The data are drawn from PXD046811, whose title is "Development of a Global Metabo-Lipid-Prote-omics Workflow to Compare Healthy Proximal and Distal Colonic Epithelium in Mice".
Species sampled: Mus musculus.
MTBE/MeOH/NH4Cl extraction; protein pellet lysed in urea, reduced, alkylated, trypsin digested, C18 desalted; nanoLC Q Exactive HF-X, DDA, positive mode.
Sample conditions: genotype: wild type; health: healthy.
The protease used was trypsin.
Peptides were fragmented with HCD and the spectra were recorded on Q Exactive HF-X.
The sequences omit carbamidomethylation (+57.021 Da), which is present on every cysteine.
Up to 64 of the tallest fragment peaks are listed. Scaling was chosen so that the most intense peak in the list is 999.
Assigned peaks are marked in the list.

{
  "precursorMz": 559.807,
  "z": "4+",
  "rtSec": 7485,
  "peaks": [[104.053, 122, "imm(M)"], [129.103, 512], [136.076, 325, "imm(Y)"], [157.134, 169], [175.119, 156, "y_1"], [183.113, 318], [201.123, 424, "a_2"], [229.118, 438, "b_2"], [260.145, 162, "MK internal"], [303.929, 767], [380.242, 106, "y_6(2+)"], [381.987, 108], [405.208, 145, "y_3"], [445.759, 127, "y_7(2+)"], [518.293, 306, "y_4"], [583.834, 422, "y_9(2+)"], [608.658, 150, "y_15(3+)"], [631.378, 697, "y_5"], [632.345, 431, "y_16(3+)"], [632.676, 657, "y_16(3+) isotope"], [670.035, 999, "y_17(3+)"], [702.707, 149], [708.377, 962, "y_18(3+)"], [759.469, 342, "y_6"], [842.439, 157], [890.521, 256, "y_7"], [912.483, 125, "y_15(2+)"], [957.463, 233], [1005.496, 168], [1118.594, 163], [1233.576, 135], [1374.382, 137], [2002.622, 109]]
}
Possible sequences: {"LDLAGRDLTDYLMKILTER": "99%"}
PTMs: none
Formula: C98H166N26O31S
Share of listed intensity explained: 70%
Backbone bonds with an ion: 11 of 18
Observed mass: 2235.199 Da